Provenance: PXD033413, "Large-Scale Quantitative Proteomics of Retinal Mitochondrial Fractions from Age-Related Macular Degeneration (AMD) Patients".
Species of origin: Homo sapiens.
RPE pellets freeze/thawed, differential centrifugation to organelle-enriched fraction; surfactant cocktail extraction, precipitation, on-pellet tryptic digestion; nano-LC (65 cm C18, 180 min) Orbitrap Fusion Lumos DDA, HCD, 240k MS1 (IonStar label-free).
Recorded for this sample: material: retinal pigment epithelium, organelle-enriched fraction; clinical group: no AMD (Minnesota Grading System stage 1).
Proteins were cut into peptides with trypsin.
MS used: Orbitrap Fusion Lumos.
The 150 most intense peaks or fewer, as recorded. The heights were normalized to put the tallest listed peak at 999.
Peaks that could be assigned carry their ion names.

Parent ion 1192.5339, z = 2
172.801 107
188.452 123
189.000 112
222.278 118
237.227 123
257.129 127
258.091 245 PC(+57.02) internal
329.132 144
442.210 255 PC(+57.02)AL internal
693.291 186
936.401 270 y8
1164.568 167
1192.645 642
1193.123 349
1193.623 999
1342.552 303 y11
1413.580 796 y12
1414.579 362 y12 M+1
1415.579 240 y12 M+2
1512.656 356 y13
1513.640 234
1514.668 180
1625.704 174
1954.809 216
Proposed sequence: LTESPC(+57.02)ALVAS(+27.99)QYGWSGNMER
Assignment confidence: 40%